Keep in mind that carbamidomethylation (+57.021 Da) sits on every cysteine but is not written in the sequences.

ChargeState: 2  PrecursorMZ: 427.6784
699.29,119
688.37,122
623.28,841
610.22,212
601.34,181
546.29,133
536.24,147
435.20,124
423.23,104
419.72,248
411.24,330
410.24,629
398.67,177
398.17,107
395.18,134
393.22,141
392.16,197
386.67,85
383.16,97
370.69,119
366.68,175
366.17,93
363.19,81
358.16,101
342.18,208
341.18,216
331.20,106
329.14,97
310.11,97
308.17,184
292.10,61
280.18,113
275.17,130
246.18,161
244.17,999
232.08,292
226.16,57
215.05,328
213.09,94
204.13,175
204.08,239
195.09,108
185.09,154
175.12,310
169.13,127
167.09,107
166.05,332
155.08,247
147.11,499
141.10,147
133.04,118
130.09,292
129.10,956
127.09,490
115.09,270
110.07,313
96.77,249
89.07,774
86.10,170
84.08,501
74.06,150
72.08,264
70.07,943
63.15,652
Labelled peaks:
* 74.06 = imm(T)
* 84.08 = imm(K-NH3)
* 129.10 = y1-H2O
* 130.09 = y1-NH3
* 133.04 = imm(C(cam))
* 147.11 = y1
* 204.08 = a2
* 204.13 = y2
* 232.08 = b2
* 275.17 = y3
* 383.16 = y7-H2O 2+
* 392.16 = y7 2+
* 435.20 = y4
* 536.24 = y5
* 623.28 = y6
Matches: {"ACSTCAGK": "very high"}
Monoisotopic mass: 853.3422 Da
Mass error: +0.0 ppm
Intensity explained: 29%
Bonds covered: 7 of 7
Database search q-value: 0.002
Specificity: one end was not made by the enzyme

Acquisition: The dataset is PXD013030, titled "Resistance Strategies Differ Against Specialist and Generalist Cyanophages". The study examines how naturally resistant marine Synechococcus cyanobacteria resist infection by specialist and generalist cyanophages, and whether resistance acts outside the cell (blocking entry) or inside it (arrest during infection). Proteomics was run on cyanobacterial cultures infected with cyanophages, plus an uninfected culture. The sample: organism: Synechococcus; treatment: cyanophage infection. Proteolytic enzyme: trypsin. Which instrument and fragmentation? Q Exactive and HCD.